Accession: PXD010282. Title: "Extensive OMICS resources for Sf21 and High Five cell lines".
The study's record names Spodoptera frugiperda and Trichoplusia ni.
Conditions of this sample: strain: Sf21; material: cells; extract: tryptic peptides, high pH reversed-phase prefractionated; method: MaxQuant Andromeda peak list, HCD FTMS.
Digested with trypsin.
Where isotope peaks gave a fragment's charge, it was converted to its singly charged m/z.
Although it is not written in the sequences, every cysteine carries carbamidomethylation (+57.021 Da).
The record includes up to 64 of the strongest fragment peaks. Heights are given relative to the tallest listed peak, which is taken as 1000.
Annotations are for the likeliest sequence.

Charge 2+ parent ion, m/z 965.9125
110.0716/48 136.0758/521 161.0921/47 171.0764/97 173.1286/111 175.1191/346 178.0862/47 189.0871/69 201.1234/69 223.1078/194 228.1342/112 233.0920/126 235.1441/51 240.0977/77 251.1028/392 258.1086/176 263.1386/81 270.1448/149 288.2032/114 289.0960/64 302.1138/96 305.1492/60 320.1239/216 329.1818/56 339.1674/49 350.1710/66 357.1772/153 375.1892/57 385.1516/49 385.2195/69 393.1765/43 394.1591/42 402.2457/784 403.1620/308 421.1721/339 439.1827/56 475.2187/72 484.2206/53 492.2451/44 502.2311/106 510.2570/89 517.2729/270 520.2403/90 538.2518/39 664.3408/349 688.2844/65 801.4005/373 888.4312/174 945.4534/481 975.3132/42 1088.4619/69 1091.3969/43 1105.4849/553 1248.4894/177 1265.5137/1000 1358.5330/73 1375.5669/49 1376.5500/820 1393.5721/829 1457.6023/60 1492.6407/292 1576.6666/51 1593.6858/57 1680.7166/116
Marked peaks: 175.1191 y1 +R, 288.2032 y2 +L, 402.2457 y3 +N, 517.2729 y4 +D, 664.3408 y5 +F, 801.4005 y6 +H, 888.4312 y7 +S, 945.4534 y8 +G, 1105.4849 y9 +C, 1265.5137 y10 +C, 1393.5721 y11 +Q, 1492.6407 y12 +V, 1593.6858 y13 +T, 1680.7166 y14 +S, 251.1028 b2 +YS, 439.1827 b4 +ST, 538.2518 b5 +V, 385.2195 y3-NH3, 1088.4619 y9-NH3, 1248.4894 y10-NH3, 1375.5669 y11-H2O, 1376.5500 y11-NH3, 688.2844 y11-H2O²⁺, 1576.6666 y13-NH3, 233.0920 b2-H2O, 320.1239 b3-H2O, 421.1721 b4-H2O, 520.2403 b5-H2O, 223.1078 a2, 510.2570 a5, 161.0921 int. ST-CO, 171.0764 int. ST-H2O, 173.1286 int. TV-CO, 189.0871 int. ST, 201.1234 int. TV, 228.1342 int. VQ, 289.0960 int. QC, 329.1818 int. TVQ, 375.1892 int. SSTV, 110.0716 H immonium, 136.0758 Y immonium
Ranking:
- YSSTVQCCGSHFDNLR	0.99
Modifications: only the fixed ones
Calculated mass: 1929.8098 Da
Matched intensity: 84%
Neutral mass: 1929.810 Da
Order not fixed by the main ion series: Y1-S2